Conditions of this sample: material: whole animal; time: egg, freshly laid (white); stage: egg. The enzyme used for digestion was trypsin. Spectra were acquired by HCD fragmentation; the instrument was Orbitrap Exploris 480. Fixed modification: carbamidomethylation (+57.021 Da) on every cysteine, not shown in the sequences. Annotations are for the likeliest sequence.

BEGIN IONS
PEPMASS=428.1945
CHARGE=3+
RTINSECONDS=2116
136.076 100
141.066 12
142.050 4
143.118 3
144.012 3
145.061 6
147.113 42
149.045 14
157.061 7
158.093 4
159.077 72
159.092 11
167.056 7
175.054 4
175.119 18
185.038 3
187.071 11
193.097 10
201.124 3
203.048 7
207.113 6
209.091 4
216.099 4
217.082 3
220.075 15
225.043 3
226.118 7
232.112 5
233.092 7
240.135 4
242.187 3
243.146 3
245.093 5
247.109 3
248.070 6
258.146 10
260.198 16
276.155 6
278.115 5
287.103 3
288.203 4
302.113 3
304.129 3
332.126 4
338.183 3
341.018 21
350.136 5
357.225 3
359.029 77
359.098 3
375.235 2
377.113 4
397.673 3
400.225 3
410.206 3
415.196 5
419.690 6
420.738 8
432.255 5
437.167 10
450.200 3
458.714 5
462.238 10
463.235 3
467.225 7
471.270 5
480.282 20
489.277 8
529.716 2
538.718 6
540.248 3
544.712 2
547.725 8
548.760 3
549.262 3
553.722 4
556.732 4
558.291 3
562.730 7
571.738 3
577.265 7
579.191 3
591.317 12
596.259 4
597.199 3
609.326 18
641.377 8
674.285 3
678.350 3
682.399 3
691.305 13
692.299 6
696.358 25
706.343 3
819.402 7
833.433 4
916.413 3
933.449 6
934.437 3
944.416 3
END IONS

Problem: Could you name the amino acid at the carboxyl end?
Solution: The residue is lysine (K).

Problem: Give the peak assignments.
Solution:
ion	m/z
y1+ +K	147.113
y2+ +E	276.155
y3+ +W	462.238
y4+ +D	577.265
y5+ +N	691.305
y6+ +K	819.402
y6++	410.206
y7+ +N	933.449
y7++	467.225
y8++ +Y	548.760
b2+ +DA	187.071
b3+ +Y	350.136
y2-H2O+	258.146
y5-NH3+	674.285
y7-NH3+	916.413
y7-NH3++	458.714
y8-NH3++	540.248
b3-H2O+	332.126
a2+	159.077
Y immonium	136.076
W immonium	159.092
y8++ isotope	549.262

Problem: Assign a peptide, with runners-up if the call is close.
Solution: DAYNKNDWEK, probability 99%

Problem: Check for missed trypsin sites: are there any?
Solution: Missed after K5; count 1.